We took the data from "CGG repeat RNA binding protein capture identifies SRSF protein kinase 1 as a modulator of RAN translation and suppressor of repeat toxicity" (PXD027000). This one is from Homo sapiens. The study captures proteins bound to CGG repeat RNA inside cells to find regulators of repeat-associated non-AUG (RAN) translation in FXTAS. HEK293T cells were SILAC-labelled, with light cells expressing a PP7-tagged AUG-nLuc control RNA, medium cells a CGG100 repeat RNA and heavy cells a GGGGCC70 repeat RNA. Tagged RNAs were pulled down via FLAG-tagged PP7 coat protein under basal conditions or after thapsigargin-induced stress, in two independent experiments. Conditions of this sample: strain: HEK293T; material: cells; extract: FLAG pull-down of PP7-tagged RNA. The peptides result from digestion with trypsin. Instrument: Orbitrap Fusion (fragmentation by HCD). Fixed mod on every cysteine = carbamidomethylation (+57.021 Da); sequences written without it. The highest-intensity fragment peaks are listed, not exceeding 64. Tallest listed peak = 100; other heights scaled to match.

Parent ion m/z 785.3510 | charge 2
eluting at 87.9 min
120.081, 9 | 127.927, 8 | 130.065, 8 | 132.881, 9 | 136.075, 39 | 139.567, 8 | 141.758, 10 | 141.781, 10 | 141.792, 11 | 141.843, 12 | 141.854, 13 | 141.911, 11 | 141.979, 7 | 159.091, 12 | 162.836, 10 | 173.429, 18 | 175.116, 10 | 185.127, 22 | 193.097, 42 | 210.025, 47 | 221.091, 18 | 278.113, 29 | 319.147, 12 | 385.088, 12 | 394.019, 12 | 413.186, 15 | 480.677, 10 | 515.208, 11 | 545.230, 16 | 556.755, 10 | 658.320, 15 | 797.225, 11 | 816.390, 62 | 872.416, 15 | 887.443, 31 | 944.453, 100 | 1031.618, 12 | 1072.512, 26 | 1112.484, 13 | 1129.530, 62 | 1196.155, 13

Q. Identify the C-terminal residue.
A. R = arginine.

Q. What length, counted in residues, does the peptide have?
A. 15 amino acid residues.

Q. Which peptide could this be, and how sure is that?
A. GYGYGQGAGTLNMDR(+10)
Probability: 99%

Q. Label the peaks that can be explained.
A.
mz,ion
136.075,Y immonium
185.127,y1
193.097,a2
221.091,b2
278.113,b3
413.186,y3-H2O
545.230,y4
556.755,y11-NH3++
658.320,y5
816.390,y7
944.453,y9
1072.512,y10
1129.530,y11

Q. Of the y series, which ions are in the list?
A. y1, y4, y5, y7, y9, y10 and y11.